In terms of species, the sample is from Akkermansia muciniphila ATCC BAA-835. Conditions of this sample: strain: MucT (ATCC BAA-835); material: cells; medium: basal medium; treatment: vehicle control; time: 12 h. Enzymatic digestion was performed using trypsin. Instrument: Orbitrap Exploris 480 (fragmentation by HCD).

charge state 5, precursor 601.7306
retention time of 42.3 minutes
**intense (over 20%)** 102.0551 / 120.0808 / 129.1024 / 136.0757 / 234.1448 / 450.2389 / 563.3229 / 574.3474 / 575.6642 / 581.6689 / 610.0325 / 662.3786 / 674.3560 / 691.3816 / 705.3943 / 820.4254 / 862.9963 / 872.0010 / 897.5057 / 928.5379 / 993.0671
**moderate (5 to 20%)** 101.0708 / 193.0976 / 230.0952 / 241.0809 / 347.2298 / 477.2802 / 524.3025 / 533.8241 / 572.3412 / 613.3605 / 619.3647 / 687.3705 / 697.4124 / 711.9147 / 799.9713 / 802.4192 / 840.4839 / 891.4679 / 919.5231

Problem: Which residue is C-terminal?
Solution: Lysine, K.

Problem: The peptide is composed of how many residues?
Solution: 27 residues long.

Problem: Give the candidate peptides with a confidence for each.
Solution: {"RIKQINEALAKYGIGSIEEAEQLCLSK": 0.99}

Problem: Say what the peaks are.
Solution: 102.06: imm(E); 563.32: y5; 691.38: y6; 450.24: y4; 872.00: b16^2+; 662.38: b18^3+; 129.10: y1-H2O; 136.08: imm(Y); 705.39: b19^3+; 820.43: y7; 581.67: b16^3+; 674.36: y6-NH3; 993.07: b18^2+; 928.54: b17^2+; 234.14: y2; 863.00: b16-H2O^2+; 619.36: b17^3+; 347.23: y3; 891.47: y8; 533.82: b9^2+; 101.07: imm(Q); 802.42: y7-H2O; 477.28: b8^2+; 799.97: b14^2+

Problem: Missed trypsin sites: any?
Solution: Number missed: 3, directly after R1, K3 and K11.

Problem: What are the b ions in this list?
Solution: b8, b9, b14, b16, b17, b18 and b19.

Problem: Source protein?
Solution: GGGtGRT protein (Amuc_1903, B2UNK1), residues 10 to 36.

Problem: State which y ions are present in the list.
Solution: y2, y3, y4, y5, y6, y7 and y8.